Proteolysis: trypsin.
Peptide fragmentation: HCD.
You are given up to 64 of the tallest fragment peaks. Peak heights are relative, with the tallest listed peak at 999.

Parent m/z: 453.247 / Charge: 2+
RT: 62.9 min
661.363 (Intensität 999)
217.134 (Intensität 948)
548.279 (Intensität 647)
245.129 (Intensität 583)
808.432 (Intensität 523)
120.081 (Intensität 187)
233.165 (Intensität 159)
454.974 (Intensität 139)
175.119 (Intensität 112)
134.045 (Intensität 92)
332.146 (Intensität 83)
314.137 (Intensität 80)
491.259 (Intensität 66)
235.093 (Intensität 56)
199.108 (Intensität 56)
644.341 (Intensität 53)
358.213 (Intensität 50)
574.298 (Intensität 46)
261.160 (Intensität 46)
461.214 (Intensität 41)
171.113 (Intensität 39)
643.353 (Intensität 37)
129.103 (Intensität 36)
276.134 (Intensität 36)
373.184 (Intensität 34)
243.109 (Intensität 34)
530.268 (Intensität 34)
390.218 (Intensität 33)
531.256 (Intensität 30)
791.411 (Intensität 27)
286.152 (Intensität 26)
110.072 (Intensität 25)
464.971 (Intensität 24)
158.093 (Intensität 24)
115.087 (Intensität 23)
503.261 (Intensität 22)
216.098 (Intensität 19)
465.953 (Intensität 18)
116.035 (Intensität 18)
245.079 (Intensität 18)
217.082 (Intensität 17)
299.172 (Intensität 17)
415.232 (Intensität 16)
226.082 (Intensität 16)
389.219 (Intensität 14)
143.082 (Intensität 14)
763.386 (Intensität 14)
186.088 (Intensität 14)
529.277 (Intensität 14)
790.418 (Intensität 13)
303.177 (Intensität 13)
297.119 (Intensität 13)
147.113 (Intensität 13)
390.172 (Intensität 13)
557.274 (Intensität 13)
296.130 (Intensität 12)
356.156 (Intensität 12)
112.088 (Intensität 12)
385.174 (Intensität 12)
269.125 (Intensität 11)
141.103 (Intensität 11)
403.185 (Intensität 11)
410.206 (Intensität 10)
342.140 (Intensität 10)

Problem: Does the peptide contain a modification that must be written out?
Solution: No reportable modification.

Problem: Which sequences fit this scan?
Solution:
1) PFLGTSQR 0.99

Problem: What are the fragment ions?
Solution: 112.088 = R-17 immonium, 120.081 = F immonium, 158.093 = y1-17, 171.113 = int LG, 175.119 = y1, 216.098 = int SQ, 217.134 = a2, 233.165 = int FL-28, 245.129 = b2, 261.160 = int FL, 286.152 = y2-17, 303.177 = y2, 358.213 = b3, 373.184 = y3-17, 415.232 = b4, 491.259 = y4, 530.268 = y5-18, 531.256 = y5-17, 548.279 = y5, 643.353 = y6-18, 644.341 = y6-17, 661.363 = y6, 790.418 = y7-18, 791.411 = y7-17, 808.432 = y7

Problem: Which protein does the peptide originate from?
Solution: N-acetylgalactosamine-6-sulfatase (GALNS, P34059), residues 244 to 251.

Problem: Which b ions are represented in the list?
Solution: b2, b3 and b4.